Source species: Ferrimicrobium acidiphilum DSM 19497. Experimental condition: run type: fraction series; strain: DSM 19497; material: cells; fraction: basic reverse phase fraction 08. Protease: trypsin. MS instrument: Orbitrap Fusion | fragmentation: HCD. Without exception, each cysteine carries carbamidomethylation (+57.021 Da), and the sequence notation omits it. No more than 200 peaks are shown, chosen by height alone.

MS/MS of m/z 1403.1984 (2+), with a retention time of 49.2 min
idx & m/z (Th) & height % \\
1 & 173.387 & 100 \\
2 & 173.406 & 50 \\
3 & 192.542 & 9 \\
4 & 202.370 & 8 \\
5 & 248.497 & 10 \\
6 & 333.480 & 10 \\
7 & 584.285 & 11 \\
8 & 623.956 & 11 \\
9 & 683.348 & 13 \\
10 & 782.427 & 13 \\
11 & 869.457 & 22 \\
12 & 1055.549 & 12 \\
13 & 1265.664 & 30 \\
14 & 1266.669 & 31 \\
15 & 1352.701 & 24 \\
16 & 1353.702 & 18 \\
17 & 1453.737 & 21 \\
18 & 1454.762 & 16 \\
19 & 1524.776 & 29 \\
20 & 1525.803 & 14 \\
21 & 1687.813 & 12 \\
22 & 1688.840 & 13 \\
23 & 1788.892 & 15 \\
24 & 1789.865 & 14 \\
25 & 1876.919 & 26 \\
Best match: FLNAQAGDLSTYATSPIWSVVD(-h2o)GPWK, 35%; or anything else, 65%
Precursor neutral mass: 2804.382 Da
Assigned peaks: 584.29 y5, 683.35 y6, 782.43 y7, 869.46 y8, 1055.55 y9, 1265.66 y11, 1266.67 y11 isotope, 1352.70 y12, 1353.70 y12 isotope, 1453.74 y13, 1524.78 y14, 1788.89 y16